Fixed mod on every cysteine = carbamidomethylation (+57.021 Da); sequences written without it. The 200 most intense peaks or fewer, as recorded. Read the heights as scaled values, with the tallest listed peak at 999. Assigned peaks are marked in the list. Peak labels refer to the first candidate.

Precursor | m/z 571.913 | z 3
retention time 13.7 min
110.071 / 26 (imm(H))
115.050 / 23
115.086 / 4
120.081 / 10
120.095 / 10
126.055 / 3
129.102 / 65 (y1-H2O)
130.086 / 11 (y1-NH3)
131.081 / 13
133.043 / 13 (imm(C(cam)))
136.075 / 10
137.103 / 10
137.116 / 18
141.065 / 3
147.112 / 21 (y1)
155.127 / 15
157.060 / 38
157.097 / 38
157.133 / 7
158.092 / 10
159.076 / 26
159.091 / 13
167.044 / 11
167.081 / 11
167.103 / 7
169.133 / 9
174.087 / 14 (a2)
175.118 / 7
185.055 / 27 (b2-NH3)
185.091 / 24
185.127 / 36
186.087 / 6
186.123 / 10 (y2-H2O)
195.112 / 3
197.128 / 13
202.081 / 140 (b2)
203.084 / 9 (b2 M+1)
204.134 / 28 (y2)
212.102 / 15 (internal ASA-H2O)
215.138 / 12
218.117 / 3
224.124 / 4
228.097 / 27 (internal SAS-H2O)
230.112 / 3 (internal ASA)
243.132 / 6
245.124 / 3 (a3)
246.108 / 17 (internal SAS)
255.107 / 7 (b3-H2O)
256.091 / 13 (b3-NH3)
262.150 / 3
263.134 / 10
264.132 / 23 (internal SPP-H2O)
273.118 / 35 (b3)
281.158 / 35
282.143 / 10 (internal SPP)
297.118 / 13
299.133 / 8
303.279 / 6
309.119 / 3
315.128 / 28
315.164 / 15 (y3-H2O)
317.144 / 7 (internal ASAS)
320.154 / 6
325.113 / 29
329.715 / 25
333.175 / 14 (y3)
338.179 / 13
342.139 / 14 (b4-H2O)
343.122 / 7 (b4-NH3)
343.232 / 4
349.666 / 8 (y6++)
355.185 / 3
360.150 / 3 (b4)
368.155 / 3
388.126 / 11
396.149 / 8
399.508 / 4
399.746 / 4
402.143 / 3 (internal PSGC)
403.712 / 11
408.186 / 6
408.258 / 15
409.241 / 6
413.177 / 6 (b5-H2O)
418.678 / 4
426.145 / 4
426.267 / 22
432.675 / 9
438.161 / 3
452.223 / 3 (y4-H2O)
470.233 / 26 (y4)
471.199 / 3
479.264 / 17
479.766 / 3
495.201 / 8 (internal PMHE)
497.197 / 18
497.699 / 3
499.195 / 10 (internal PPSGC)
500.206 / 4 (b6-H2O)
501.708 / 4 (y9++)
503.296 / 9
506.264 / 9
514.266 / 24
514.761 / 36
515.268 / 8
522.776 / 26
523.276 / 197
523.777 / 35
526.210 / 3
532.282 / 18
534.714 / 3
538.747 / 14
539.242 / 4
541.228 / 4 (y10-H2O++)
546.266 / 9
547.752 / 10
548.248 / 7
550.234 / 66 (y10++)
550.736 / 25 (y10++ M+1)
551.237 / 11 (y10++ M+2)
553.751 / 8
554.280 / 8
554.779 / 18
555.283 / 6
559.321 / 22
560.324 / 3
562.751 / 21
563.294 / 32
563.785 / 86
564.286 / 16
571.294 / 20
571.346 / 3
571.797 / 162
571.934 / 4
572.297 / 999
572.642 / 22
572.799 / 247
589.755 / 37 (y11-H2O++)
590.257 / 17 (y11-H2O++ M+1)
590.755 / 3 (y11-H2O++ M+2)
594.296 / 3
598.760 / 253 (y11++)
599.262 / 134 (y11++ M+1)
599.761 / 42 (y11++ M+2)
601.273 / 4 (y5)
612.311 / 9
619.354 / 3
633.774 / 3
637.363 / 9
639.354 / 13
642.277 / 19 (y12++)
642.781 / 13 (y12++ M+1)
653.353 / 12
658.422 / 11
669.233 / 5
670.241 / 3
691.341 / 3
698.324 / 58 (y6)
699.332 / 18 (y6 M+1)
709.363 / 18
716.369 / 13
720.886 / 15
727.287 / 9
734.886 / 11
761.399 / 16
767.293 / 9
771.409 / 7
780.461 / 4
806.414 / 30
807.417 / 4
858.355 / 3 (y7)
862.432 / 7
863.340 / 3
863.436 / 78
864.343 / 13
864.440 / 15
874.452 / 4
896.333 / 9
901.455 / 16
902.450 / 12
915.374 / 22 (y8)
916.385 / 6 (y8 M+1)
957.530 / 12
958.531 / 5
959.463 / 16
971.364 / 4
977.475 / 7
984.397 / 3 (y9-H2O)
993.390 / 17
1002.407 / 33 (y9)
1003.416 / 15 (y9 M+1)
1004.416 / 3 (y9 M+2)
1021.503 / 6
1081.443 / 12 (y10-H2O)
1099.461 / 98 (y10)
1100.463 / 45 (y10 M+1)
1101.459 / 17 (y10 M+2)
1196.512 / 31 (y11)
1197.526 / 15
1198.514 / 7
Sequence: SNASASPPSGCPMHEGK
Certainty: confident, 99%
Modified residues: only the fixed ones | Theoretical neutral mass: 1712.7247 Da | Bond coverage: 15 of 16 | Protein match: Holocytochrome c-type synthase (HCCS, P53701) | Residues: 15-31

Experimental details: The sample is from Homo sapiens. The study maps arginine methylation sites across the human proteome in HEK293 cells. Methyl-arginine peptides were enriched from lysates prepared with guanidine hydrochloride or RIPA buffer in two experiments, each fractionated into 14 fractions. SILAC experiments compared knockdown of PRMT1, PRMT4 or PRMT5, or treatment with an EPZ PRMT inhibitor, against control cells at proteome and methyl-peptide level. Experimental condition: strain: HEK293; material: cells; extract: total proteome; method: SILAC labelling; fraction: 11. The technique used to fragment the peptides was HCD.